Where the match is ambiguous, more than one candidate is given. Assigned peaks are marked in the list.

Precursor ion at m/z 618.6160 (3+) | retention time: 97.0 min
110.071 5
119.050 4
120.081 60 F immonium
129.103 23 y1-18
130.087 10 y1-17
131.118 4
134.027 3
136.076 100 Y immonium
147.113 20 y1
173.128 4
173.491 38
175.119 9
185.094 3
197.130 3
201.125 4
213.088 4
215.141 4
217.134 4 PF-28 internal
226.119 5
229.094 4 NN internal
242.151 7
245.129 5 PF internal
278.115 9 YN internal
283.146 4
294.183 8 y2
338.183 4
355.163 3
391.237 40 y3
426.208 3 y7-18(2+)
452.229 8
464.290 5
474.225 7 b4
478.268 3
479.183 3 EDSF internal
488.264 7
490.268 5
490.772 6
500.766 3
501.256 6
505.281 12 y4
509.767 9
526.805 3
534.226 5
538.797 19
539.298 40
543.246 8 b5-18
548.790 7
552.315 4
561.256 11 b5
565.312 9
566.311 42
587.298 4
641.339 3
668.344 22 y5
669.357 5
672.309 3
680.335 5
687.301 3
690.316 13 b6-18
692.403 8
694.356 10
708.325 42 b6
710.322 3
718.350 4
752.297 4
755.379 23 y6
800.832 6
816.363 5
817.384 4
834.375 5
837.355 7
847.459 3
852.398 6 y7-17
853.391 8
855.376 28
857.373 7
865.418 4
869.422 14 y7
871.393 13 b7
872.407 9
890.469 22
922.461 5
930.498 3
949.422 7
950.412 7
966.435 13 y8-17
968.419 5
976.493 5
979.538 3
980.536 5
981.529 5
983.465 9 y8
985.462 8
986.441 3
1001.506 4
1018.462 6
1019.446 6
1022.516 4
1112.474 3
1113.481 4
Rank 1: KTEDSFYNNSYNPFK
Assignment confidence: 0.99
PTMs: none; Chemical formula: C84H116N20O28; Monoisotopic mass: 1852.8268 Da; Mass error: -0.3 ppm; Explained intensity: 47%; Bonds covered: 11 of 14; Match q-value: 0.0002; Organism: Homo sapiens; Neutral mass: 1852.826 Da
Likely co-fragmented peptide: EDKDAQFYC[Carboxymethyl]ELNYR [z=3] - 175.119: y1, 338.183: y2, 452.229: y3, 565.312: y4, 687.301: b6, 694.356: y5, 855.376: y6

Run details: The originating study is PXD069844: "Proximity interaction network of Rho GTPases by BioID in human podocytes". The sample derives from Homo sapiens. The sample: material: immortalized podocytes, streptavidin pulldown; treatment: BioID bait Rac1; genotype: wild type. The proteins were cleaved with trypsin. Acquisition instrument: Orbitrap Fusion.